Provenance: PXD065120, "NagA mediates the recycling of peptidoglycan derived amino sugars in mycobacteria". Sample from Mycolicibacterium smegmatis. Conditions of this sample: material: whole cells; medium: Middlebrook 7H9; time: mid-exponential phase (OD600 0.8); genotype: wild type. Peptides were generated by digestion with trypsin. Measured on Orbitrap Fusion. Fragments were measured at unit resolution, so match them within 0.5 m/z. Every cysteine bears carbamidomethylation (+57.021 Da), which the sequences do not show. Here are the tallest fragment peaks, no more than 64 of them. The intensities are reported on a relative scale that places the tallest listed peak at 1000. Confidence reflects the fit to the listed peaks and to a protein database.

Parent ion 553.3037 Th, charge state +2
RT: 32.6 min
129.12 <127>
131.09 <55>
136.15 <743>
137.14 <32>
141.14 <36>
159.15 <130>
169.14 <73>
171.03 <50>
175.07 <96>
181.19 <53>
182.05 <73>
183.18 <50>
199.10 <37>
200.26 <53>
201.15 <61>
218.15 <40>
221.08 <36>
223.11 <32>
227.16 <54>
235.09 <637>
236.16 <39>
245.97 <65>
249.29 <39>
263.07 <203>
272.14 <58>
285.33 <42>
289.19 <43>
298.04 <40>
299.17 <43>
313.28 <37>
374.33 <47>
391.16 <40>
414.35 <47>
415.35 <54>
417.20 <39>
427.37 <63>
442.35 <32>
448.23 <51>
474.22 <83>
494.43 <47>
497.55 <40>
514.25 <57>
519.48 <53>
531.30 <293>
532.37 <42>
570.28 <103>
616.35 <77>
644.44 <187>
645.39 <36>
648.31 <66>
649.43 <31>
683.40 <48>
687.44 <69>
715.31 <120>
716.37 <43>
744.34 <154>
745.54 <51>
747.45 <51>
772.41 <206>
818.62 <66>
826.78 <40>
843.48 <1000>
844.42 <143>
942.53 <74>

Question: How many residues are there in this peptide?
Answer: Residue count: 11.

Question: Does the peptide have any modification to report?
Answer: Negative.

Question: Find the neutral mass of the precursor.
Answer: 1104.593 Da, obtained as 2 × (m/z − 1.00728).

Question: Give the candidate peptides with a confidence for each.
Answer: YVAGALGPTTR
Assignment confidence: 99%

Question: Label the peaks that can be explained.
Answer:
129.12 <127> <?>
131.09 <55> <?>
136.15 <743> <?>
137.14 <32> <?>
141.14 <36> <?>
159.15 <130> <?>
169.14 <73> <?>
171.03 <50> <?>
175.07 <96> <y1+>
181.19 <53> <?>
182.05 <73> <?>
183.18 <50> <?>
199.10 <37> <?>
200.26 <53> <?>
201.15 <61> <?>
218.15 <40> <?>
221.08 <36> <?>
223.11 <32> <?>
227.16 <54> <?>
235.09 <637> <a2+>
236.16 <39> <?>
245.97 <65> <?>
249.29 <39> <?>
263.07 <203> <b2+>
272.14 <58> <?>
285.33 <42> <?>
289.19 <43> <?>
298.04 <40> <?>
299.17 <43> <?>
313.28 <37> <?>
374.33 <47> <?>
391.16 <40> <b4+>
414.35 <47> <?>
415.35 <54> <?>
417.20 <39> <?>
427.37 <63> <?>
442.35 <32> <?>
448.23 <51> <?>
474.22 <83> <y4+>
494.43 <47> <?>
497.55 <40> <?>
514.25 <57> <y5-NH3+>
519.48 <53> <?>
531.30 <293> <y5+>
532.37 <42> <y5+ iso1>
570.28 <103> <?>
616.35 <77> <?>
644.44 <187> <y6+>
645.39 <36> <y6+ iso1>
648.31 <66> <?>
649.43 <31> <?>
683.40 <48> <?>
687.44 <69> <?>
715.31 <120> <y7+>
716.37 <43> <y7+ iso1>
744.34 <154> <?>
745.54 <51> <?>
747.45 <51> <?>
772.41 <206> <y8+>
818.62 <66> <?>
826.78 <40> <?>
843.48 <1000> <y9+>
844.42 <143> <y9+ iso1>
942.53 <74> <y10+>

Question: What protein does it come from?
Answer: Methionine synthase (metH, A0QZX6), residues 139 to 149.

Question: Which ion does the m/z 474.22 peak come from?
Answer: That peak, m/z 474.22, is y4+: the last 4 residues (PTTR), charge 1+.

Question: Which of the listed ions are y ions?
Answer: y1, y4, y5, y6, y7, y8, y9 and y10.